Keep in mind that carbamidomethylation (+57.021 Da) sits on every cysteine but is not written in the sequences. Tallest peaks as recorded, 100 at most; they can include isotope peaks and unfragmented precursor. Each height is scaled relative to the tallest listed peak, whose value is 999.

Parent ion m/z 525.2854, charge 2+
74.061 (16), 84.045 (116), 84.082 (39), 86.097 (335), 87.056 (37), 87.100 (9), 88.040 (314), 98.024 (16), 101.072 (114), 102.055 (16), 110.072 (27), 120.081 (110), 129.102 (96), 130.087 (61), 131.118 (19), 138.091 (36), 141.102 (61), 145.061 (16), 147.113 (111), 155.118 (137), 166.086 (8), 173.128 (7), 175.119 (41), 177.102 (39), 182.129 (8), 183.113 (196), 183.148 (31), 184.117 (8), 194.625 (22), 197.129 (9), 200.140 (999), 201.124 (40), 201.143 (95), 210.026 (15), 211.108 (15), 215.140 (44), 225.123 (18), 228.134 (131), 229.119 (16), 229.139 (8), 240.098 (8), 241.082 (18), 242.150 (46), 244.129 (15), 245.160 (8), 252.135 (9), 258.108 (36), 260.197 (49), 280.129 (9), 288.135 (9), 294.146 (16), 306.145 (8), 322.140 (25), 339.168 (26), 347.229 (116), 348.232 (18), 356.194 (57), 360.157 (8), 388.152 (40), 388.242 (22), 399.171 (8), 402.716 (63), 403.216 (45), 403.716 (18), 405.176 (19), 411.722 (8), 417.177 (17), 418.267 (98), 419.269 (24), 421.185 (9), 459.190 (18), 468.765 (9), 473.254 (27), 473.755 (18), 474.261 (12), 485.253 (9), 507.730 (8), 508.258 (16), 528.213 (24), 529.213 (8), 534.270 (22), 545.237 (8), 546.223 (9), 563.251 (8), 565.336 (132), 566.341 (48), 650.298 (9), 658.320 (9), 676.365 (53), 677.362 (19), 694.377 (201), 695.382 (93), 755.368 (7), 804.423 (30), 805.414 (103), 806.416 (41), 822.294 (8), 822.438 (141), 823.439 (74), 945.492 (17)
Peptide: NLQEFASLK
Probability correct: 0.99
Mods: none
Error: +0.9 ppm
Intensity explained: 72%
Backbone bonds with an ion: 7 of 8
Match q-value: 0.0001
Source protein: Acetyl-coenzyme A carboxylase carboxyl transferase subunit alpha (accA, O25283)
Location: 174-182
Neutral mass: 1048.556 Da
Peaks accounted for: y1 at 147.113, y2 at 260.197, y3 at 347.229, y4 at 418.267, y5 at 565.336, y6 at 694.377, y7 at 822.438, y7^2+ at 411.722, b2 at 228.134, b3 at 356.194, y1-18 at 129.102, y1-17 at 130.087, y4-17^2+ at 201.124, y6-18 at 676.365, y7-18 at 804.423, y7-17 at 805.414, y7-18^2+ at 402.716, b2-17 at 211.108, b3-17 at 339.168, a1 at 87.056, a2 at 200.140, int(QE-18) at 240.098, int(LQ) at 242.150, int(QE) at 258.108, int(FAS-18) at 288.135, int(FAS) at 306.145, int(QEF) at 405.176, immonium E-18 at 84.045, immonium K-17 at 84.082, immonium L/I at 86.097, immonium Q at 101.072, immonium E at 102.055, immonium F at 120.081, immonium L/I isotope at 87.100, a2 isotope at 201.143, b2 isotope at 229.139, y3 isotope at 348.232, y7-18^2+ isotope at 403.216, y7-18^2+ 2nd isotope at 403.716, y4 isotope at 419.269, y5 isotope at 566.341, y6-18 isotope at 677.362, y6 isotope at 695.382, y7-17 isotope at 806.416, y7 isotope at 823.439

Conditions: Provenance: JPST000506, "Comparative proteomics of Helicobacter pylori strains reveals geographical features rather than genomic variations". Recorded for this sample: organism: Helicobacter pylori. The peptides come from proteins digested with trypsin.